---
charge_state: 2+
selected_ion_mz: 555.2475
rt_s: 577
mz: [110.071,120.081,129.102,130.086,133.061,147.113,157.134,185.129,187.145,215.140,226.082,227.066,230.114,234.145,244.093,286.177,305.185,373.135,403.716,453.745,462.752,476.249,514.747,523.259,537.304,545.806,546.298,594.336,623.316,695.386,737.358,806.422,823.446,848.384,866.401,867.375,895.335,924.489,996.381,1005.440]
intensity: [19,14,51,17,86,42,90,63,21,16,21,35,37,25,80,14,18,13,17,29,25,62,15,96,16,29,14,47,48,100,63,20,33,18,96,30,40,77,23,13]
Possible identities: {"DQENFGNASK": "99%"}
Theoretical neutral mass: 1108.4785 Da
Precursor mass error: +1.7 ppm
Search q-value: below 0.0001
Neutral mass: 1108.480 Da
Order not fixed by the main ion series: D1-Q2, G6-N7
Assignments: y(8)+ at 866.401, b(2)+ at 244.093, y(7)+ at 737.358, y(5)+ at 476.249, y(1)-H2O+ at 129.102, y(6)+ at 623.316, y(1)+ at 147.113, y(5)-NH3++ at 230.114, b(2)-NH3+ at 227.066, y(2)+ at 234.145, b(2)-H2O+ at 226.082, y(3)+ at 305.185, y(8)-H2O+ at 848.384, y(1)-NH3+ at 130.086, immonium F at 120.081, b(3)+ at 373.135
Apparently also in the isolation window: ALTQTGGPHVK (2+, m/z 554.81): b(2)+ at 185.129, b(3)+ at 286.177, y(6)+ at 594.336, y(7)+ at 695.386, y(8)+ at 823.446, y(9)+ at 924.489

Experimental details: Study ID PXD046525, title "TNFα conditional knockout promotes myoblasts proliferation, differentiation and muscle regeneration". The material is from Mus musculus. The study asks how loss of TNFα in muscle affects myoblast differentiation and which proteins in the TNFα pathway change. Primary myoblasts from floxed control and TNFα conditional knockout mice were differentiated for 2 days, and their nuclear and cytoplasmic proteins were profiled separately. Digestion enzyme: trypsin. Instrument: Orbitrap Exploris 480, HCD.